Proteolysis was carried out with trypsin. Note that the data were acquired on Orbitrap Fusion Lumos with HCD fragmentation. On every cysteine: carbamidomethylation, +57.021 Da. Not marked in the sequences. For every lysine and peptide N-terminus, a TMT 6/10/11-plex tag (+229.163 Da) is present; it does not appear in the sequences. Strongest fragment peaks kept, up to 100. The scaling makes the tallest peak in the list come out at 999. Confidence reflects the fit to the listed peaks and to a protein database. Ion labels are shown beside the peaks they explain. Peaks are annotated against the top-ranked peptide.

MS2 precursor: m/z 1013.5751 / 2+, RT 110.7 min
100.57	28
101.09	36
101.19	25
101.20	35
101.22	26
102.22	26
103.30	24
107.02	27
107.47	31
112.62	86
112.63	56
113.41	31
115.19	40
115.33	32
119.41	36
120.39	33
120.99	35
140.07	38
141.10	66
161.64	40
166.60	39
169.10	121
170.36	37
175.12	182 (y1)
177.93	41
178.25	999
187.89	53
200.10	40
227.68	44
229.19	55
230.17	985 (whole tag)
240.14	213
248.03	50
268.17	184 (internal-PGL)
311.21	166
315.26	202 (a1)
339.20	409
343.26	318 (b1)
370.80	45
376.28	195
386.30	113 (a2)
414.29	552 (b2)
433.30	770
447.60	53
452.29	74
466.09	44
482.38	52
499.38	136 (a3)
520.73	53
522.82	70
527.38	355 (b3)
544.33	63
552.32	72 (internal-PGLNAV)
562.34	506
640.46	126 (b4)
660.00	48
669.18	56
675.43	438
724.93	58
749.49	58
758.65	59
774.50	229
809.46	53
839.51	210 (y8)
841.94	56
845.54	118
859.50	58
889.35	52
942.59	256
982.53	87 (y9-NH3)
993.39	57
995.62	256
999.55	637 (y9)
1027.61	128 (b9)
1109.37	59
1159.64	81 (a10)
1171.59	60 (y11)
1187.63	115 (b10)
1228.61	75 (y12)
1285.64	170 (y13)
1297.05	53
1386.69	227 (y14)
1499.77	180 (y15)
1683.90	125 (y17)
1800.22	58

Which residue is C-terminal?
Arginine (R).

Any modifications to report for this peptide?
No, none to report.

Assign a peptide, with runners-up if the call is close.
LAILTGGGDCPGLNAVIR (99%)

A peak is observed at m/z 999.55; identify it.
The peak at m/z 999.55 is y9: the last 9 residues (CPGLNAVIR), charge 1+.